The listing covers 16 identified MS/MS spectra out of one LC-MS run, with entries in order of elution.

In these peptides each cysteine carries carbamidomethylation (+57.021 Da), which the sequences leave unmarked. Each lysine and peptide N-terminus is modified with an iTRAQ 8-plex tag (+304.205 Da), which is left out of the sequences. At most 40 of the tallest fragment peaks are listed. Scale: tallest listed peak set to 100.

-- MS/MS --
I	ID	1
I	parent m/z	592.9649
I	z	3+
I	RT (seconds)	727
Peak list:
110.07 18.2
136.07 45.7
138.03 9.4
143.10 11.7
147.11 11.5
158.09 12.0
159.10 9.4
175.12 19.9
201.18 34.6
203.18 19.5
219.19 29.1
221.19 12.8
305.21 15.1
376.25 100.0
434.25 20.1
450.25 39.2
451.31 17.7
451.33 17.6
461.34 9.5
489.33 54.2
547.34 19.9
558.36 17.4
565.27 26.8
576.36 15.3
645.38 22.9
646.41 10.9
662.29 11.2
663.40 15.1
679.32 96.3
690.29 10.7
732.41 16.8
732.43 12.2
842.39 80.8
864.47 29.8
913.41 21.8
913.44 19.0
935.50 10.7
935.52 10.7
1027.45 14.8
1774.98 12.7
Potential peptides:
- AISSSNAYNDQFR (prob. 0.99)
Mods: only the fixed ones
Backbone bonds with an ion: 11 of 12
Species: Arachis hypogaea
Precursor neutral mass: 1775.873 Da
Order not shown by the fragments: Q11-F12
Interpreted peaks:
136.07,immonium Y
158.09,y1-NH3
175.12,y1
376.25,b1
450.25,y3
461.34,a2
489.33,b2
558.36,b3-H2O
565.27,y4
576.36,b3
645.38,b4-H2O
662.29,y5-NH3
663.40,b4
679.32,y5
732.43,b5-H2O
842.39,y6
864.47,b6
913.41,y7
935.50,b7
1027.45,y8

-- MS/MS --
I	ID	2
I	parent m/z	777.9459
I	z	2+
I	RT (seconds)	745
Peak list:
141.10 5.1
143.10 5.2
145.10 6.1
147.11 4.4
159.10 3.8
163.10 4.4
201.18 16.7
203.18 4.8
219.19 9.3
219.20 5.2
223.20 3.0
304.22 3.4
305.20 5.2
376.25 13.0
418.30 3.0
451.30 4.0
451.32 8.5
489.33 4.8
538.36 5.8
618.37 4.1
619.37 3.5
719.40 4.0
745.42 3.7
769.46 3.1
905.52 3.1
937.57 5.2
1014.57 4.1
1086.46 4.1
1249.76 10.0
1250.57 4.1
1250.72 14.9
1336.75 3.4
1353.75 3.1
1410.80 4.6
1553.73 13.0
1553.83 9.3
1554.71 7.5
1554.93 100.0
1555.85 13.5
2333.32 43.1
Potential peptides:
- ALEATNLSK (prob. 0.90)
Mods: only the fixed ones
Backbone bonds with an ion: 5 of 8
Precursor neutral mass: 1553.877 Da
Order not shown by the fragments: A4-L7
Interpreted peaks:
376.25,b1
451.32,y1
489.33,b2
538.36,y2
618.37,b3
769.46,parent-NH3++
937.57,y6
1554.93,parent

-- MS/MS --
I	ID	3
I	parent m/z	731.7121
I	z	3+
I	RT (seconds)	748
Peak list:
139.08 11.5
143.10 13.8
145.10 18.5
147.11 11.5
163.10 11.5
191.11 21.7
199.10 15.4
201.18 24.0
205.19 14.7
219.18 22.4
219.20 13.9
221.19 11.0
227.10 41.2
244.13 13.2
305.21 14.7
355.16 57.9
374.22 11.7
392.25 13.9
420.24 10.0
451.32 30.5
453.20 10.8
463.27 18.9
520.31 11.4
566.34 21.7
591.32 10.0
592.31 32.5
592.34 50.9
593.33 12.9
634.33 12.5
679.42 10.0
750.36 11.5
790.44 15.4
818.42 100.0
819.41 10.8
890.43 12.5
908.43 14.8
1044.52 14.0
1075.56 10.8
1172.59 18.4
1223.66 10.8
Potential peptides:
- SAEPEPEQVENLDK (prob. 0.99)
Mods: only the fixed ones
Backbone bonds with an ion: 8 of 13
Species: Arachis hypogaea
Precursor neutral mass: 2192.114 Da
Order not shown by the fragments: A2-E3, P4-E5, P6-E7, V9-N11
Interpreted peaks:
305.21,whole tag
355.16,int PEQ
392.25,b1
451.32,y1
453.20,int EPEP
566.34,y2
592.31,b3
679.42,y3
818.42,b5
1044.52,b7
1172.59,b8

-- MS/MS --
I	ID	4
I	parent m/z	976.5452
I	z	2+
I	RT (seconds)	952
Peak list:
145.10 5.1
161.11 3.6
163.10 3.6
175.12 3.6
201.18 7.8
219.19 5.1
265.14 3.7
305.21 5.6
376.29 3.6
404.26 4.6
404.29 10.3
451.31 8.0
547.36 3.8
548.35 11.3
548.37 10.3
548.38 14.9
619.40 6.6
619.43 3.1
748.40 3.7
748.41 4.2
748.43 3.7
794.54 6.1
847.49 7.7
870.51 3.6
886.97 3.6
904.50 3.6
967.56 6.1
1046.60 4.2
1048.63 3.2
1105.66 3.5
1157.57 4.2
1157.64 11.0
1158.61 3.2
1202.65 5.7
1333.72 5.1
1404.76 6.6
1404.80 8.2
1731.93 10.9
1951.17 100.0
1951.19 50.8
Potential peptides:
- VTGGEVGAASSLAPK (prob. 0.99)
Mods: only the fixed ones
Backbone bonds with an ion: 7 of 14
Precursor neutral mass: 1951.076 Da
Order not shown by the fragments: V1-E5, S10-L12
Interpreted peaks:
376.29,a1
451.31,y1
548.37,y2
748.41,b5
847.49,b6
904.50,b7
967.56,parent-H2O++
1046.60,b9
1048.63,y8
1105.66,y9
1202.65,b11-H2O
1333.72,b12
1404.76,b13

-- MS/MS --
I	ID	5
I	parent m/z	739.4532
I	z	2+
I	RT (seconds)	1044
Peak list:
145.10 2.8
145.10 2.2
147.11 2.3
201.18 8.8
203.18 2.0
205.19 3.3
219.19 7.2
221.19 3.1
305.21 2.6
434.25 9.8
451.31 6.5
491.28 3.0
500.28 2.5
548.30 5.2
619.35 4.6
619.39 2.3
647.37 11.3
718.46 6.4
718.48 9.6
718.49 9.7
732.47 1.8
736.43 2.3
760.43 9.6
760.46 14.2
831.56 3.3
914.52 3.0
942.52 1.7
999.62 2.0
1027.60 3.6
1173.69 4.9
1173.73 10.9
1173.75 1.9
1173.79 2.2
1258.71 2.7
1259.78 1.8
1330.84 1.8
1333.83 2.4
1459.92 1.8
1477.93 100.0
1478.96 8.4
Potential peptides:
- EGGVLPGIK (prob. 0.99)
Mods: only the fixed ones
Backbone bonds with an ion: 7 of 8
Precursor neutral mass: 1476.892 Da
Order not shown by the fragments: P6-G7
Interpreted peaks:
305.21,whole tag
434.25,b1
451.31,y1
491.28,b2
548.30,b3
647.37,b4
718.48,y4
760.46,b5
831.56,y5
914.52,b7
1027.60,b8
1477.93,parent

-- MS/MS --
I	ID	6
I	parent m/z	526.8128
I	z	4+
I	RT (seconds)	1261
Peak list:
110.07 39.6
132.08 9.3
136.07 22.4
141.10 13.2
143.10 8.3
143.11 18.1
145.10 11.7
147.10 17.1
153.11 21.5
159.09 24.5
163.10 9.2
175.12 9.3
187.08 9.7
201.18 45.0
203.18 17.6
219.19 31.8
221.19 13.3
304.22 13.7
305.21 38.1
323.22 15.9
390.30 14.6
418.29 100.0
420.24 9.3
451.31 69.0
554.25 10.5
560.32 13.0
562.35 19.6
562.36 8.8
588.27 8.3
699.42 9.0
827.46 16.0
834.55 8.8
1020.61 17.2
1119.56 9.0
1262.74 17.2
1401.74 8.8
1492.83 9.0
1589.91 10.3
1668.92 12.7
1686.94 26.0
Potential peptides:
- IPPTEEIADRINK (prob. 0.99)
Mods: only the fixed ones
Backbone bonds with an ion: 6 of 12
Precursor neutral mass: 2103.222 Da
Order not shown by the fragments: T4-E5, E6-I7, A8-D9, R10-N12
Interpreted peaks:
390.30,a1
418.29,b1
451.31,y1
827.46,b12++
834.55,y4
1020.61,y6
1262.74,y8
1492.83,y10
1668.92,y12-H2O
1686.94,y12

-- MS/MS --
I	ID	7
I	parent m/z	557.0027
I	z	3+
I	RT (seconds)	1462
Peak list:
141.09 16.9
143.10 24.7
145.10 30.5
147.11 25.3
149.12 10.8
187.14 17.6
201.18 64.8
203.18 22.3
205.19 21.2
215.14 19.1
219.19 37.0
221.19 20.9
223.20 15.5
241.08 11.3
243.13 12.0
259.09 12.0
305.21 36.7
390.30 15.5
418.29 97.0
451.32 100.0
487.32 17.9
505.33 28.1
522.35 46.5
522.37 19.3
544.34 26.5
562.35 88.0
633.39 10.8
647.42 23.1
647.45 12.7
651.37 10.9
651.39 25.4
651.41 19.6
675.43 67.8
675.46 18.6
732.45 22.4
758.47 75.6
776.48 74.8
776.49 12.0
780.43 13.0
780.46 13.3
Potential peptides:
- ISGLTLEEAK (prob. 0.99)
Mods: only the fixed ones
Backbone bonds with an ion: 9 of 9
Precursor neutral mass: 1667.986 Da
Order not shown by the fragments: none
Interpreted peaks:
215.14,int LT
241.08,int EE-H2O
259.09,int EE
305.21,whole tag
390.30,a1
418.29,b1
451.32,y1
487.32,b2-H2O
505.33,b2
522.35,y2
544.34,b3-H2O
562.35,b3
633.39,y3-H2O
651.39,y3
675.43,b4
758.47,b5-H2O
776.48,b5
780.43,y4

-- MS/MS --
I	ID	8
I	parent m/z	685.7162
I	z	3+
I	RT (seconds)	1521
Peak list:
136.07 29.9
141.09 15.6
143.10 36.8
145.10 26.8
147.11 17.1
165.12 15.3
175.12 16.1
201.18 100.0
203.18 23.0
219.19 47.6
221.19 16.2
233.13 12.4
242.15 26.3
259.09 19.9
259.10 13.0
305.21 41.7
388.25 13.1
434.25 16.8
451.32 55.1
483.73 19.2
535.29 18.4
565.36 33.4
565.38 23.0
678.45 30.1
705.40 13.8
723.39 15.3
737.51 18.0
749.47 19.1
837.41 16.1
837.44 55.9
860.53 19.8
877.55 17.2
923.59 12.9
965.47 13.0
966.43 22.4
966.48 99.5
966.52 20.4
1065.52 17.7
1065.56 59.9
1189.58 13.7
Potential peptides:
- TESTNEVLQAINK (prob. 0.99)
Mods: only the fixed ones
Backbone bonds with an ion: 9 of 12
Precursor neutral mass: 2054.127 Da
Order not shown by the fragments: T1-T4
Interpreted peaks:
451.32,y1
565.36,y2
678.45,y3
723.39,b4
749.47,y4
837.44,b5
860.53,y5-NH3
877.55,y5
966.48,b6
1065.52,b7

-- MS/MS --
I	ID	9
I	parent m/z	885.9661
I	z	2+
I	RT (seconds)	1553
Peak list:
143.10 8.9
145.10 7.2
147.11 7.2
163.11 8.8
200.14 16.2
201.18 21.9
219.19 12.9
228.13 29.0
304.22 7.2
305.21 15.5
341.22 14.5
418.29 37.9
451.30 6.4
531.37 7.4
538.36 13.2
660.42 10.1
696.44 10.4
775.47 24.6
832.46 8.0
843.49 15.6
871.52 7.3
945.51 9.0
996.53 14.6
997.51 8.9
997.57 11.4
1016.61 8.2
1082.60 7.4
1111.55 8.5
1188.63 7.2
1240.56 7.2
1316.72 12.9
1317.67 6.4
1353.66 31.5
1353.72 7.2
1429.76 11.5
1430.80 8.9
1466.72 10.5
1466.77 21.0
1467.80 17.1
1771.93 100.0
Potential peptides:
- LLEDGYSVNTTVR (prob. 0.90)
Mods: only the fixed ones
Backbone bonds with an ion: 5 of 12
Precursor neutral mass: 1769.918 Da
Order not shown by the fragments: Y6-R13
Interpreted peaks:
418.29,b1
660.42,b3
775.47,b4
832.46,b5
996.53,y9
1111.55,y10
1240.56,y11
1353.66,y12

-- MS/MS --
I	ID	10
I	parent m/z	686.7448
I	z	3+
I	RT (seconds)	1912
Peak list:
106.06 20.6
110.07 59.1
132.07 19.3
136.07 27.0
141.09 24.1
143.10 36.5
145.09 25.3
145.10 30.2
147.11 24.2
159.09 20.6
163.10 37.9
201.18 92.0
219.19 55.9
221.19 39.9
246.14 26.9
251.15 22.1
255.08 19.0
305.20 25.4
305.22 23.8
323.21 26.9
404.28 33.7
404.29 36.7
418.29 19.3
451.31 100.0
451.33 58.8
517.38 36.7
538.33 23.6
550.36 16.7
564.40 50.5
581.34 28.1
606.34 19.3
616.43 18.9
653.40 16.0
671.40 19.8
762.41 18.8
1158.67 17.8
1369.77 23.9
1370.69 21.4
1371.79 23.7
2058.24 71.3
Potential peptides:
- VLVIEDGEVVHLK (prob. 0.90)
Mods: only the fixed ones
Backbone bonds with an ion: 5 of 12
Precursor neutral mass: 2057.213 Da
Order not shown by the fragments: I4-H11
Interpreted peaks:
404.28,b1
451.33,y1
517.38,b2
564.40,y2
616.43,b3
2058.24,parent

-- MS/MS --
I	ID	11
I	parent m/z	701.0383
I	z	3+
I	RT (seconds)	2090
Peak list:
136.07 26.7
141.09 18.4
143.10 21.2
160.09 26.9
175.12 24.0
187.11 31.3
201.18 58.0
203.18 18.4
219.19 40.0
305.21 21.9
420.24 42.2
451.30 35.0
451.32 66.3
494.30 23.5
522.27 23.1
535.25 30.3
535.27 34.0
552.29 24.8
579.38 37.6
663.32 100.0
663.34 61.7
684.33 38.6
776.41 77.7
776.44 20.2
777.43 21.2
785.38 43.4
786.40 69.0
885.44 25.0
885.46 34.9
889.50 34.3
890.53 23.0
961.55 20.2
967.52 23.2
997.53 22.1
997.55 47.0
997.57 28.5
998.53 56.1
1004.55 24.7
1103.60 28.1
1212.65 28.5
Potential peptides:
- DDLGALAM[Oxidation]LEDSVK (prob. 0.90)
Mods: oxidation on M8
Backbone bonds with an ion: 5 of 13
Precursor neutral mass: 2100.093 Da
Order not shown by the fragments: L3-A5, A7-V13
Interpreted peaks:
420.24,b1
451.32,y1
535.27,b2
776.41,b5
889.50,b6
1212.65,y8

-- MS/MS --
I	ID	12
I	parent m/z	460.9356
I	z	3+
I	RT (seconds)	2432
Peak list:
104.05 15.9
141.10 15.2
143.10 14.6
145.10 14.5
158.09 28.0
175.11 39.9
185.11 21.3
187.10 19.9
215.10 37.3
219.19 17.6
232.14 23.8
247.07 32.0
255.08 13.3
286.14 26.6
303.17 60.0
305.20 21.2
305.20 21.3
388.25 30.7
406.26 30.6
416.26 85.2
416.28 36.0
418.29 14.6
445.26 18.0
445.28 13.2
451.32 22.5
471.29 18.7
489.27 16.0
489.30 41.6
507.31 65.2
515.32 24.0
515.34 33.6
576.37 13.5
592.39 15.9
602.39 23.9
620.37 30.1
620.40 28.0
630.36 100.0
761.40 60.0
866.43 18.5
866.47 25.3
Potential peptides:
- TTLMDVLAGR (prob. 0.99)
Mods: only the fixed ones
Backbone bonds with an ion: 8 of 9
Precursor neutral mass: 1379.785 Da
Order not shown by the fragments: G9-R10
Interpreted peaks:
158.09,y1-NH3
215.10,int DV
232.14,y2
303.17,y3
406.26,b1
416.26,y4
489.30,b2-H2O
507.31,b2
515.34,y5
592.39,a3
602.39,b3-H2O
620.40,b3
630.36,y6
761.40,y7
866.47,b5

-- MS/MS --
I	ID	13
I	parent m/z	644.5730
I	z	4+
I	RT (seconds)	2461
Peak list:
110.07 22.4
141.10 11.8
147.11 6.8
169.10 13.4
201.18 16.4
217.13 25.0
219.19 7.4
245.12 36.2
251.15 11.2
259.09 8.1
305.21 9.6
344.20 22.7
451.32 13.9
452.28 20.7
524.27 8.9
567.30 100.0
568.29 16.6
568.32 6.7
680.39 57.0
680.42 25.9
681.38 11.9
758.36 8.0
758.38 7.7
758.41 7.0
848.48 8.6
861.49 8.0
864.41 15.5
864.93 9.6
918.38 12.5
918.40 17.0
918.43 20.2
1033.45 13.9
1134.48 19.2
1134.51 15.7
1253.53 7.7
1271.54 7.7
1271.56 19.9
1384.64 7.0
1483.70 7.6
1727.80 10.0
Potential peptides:
- FDLPAPFVLHTDCPHYWR (prob. 0.99)
Mods: only the fixed ones
Backbone bonds with an ion: 11 of 17
Precursor neutral mass: 2574.263 Da
Order not shown by the fragments: P4-A5, P6-F7, P14-R18
Interpreted peaks:
169.10,int PA
251.15,int LH
305.21,whole tag
344.20,int PFV
452.28,b1
567.30,b2
680.39,b3
758.38,y5
848.48,b5
864.41,y13++
918.40,y6
1033.45,y7
1134.48,y8
1253.53,y9-H2O
1271.54,y9
1384.64,y10
1483.70,y11
1727.80,y13

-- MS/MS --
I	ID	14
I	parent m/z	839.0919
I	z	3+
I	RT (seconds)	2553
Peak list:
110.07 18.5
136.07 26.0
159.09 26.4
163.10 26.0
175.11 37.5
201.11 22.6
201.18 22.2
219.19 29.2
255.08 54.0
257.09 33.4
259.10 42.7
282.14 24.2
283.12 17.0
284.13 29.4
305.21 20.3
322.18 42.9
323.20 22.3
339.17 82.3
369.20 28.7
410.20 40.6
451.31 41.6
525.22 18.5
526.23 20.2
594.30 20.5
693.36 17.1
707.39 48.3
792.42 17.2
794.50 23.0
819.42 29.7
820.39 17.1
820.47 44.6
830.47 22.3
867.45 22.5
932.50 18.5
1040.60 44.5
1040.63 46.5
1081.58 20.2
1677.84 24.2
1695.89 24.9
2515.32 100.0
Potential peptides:
- SSDILPEGLTHELPVADDFR (prob. 0.90)
Mods: only the fixed ones
Backbone bonds with an ion: 6 of 19
Species: Arachis hypogaea
Precursor neutral mass: 2514.254 Da
Order not shown by the fragments: S1-D3, P6-E12, P14-D18, F19-R20
Interpreted peaks:
322.18,y2
410.20,y7++
594.30,b3
707.39,b4
792.42,b12++
820.47,b5
1677.84,y15-H2O

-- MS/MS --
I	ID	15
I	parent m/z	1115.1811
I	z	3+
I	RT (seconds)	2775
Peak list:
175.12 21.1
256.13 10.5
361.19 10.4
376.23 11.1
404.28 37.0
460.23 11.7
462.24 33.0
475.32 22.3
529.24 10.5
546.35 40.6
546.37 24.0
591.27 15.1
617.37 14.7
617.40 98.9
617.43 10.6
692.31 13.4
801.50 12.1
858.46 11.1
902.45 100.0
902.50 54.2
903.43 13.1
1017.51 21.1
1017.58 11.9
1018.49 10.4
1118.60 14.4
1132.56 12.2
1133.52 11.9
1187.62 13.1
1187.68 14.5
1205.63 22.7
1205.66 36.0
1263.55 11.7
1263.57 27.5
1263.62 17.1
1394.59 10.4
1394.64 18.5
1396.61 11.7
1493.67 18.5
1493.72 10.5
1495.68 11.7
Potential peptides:
- VAAAPSSETSPTGFGSVVMMDDPLTETADR (prob. 0.99)
Mods: only the fixed ones
Backbone bonds with an ion: 15 of 29
Precursor neutral mass: 3342.521 Da
Order not shown by the fragments: P5-T9, P11-V17, M20-D22, P23-L24, A28-D29
Interpreted peaks:
175.12,y1
256.13,int APS
361.19,y3
404.28,b1
462.24,y4
475.32,b2
546.35,b3
591.27,y5
617.40,b4
692.31,y6
902.45,y8
1118.60,b9
1187.62,b10-H2O
1205.63,b10
1263.55,y11
1394.59,y12
1493.67,y13

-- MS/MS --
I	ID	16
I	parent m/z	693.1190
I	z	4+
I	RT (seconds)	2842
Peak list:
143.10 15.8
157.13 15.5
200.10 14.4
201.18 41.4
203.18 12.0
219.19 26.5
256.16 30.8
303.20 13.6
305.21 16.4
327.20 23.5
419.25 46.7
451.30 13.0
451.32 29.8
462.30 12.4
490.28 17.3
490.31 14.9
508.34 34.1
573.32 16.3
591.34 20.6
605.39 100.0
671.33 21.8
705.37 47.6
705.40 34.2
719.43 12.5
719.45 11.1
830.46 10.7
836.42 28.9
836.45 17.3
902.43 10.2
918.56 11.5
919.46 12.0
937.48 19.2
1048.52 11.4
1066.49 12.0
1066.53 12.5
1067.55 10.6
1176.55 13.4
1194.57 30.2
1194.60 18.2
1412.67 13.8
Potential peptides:
- NATNMTEQFAALAAIAQNPGK (prob. 0.99)
Mods: only the fixed ones
Backbone bonds with an ion: 13 of 20
Species: Arachis hypogaea
Precursor neutral mass: 2768.447 Da
Order not shown by the fragments: F9-A10, A11-Q17
Interpreted peaks:
256.16,int AAL
303.20,y3++
327.20,int AALA
419.25,b1
451.32,y1
462.30,a2
490.28,b2
508.34,y2
573.32,b3-H2O
591.34,b3
605.39,y3
705.40,b4
719.43,y4
830.46,y5-NH3
836.42,b5
919.46,b6-H2O
937.48,b6
1048.52,b7-H2O
1066.53,b7
1176.55,b8-H2O
1194.57,b8
1412.67,b10

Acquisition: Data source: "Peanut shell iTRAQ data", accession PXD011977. In terms of species, the sample is from Arachis hypogaea. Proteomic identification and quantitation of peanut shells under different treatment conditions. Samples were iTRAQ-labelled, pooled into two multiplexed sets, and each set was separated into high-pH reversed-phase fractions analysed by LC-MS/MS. Conditions of this sample: run type: fraction series; material: shell; extract: high-pH reversed-phase peptide fraction; itraq channels: mixed treatment conditions. Protease for the digest: trypsin. Mass spectrometer used: TripleTOF 5600.